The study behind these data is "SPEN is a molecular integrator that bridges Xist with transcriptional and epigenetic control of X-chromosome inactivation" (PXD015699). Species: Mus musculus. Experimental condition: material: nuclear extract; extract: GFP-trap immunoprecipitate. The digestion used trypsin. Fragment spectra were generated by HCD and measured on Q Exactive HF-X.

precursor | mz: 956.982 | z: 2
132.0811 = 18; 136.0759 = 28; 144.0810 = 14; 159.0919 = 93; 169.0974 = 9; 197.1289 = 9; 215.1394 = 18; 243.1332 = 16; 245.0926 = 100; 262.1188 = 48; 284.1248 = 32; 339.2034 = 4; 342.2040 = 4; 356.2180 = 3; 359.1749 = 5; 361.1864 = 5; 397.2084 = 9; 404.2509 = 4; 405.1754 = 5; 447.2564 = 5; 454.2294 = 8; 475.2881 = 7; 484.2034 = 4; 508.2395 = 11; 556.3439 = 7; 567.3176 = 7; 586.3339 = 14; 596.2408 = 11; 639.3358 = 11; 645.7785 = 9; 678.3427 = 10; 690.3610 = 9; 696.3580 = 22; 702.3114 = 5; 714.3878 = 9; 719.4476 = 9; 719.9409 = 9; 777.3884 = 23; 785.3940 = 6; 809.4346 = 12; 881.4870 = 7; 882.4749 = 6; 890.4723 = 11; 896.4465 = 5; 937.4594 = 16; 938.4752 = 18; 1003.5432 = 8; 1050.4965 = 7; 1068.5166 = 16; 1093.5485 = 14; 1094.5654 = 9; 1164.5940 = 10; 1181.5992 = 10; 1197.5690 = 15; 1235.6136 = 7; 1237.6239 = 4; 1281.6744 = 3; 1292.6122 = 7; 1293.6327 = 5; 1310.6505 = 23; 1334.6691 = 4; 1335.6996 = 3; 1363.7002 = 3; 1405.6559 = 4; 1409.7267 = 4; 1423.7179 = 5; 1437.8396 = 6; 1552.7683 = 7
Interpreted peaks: 159.0919 is imm. W, 215.1394 is a2, 243.1332 is b2, 262.1188 is y2, 284.1248 is internal-PAD, 342.2040 is internal-DLI, 356.2180 is internal-LIE, 361.1864 is y3, 397.2084 is internal-LPAD, 454.2294 is internal-PADLG, 508.2395 is b5-H2O, 639.3358 is b6, 678.3427 is b7-H2O, 696.3580 is b7, 809.4346 is b8, 938.4752 is b9, 1197.5690 is b12, 1292.6122 is b13-H2O, 1310.6505 is b13, 1423.7179 is b14, 1552.7683 is b15
Proposed sequence: ELPADLGLESGDLIEVWG, probability 99%
Elemental formula: C86H133N19O30 | Calculated mass: 1911.9466 Da | Bonds covered: 10 of 17 | Species: Mus musculus